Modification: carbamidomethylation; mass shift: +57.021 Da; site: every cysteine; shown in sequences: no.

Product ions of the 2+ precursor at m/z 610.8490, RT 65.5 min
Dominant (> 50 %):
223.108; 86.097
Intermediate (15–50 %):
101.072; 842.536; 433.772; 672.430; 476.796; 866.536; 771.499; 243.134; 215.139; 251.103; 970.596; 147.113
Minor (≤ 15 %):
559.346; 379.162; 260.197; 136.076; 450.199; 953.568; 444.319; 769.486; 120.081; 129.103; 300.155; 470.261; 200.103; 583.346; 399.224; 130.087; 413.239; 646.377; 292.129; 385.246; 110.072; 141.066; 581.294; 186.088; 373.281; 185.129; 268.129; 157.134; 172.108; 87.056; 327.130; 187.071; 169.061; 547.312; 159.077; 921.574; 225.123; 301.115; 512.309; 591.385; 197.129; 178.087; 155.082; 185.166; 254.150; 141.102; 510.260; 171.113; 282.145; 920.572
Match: SYQAVLDAILK - secure, 99%
Modified residues: none
Molecular formula: C56H93N13O17
Theoretical neutral mass: 1219.6812 Da
Backbone bonds with an ion: 9 of 10
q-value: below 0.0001
Order not fixed by the main ion series: S1-Y2
What each peak is: {"Imm-L/I": 86.097, "Imm-Q": 101.072, "y1-18": 129.103, "y1-17": 130.087, "Imm-Y": 136.076, "y1": 147.113, "internal AI-28": 157.134, "internal DA-28": 159.077, "internal AV": 171.113, "internal QA-28": 172.108, "internal AI": 185.129, "internal DA": 187.071, "internal QA": 200.103, "a2": 223.108, "b2": 251.103, "y2": 260.197, "internal YQ": 292.129, "internal LDA": 300.155, "y3": 373.281, "b3": 379.162, "internal AVLD": 399.224, "internal LDAI": 413.239, "y4": 444.319, "b4": 450.199, "y9-18(2+)": 476.796, "y5": 559.346, "y6": 672.430, "y7": 771.499, "y8": 842.536, "y9-17": 953.568, "y9": 970.596}

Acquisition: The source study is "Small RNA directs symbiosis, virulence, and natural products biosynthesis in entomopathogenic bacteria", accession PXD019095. The sample comes from Photorhabdus laumondii. Cleaved with trypsin. Spectra from Q Exactive.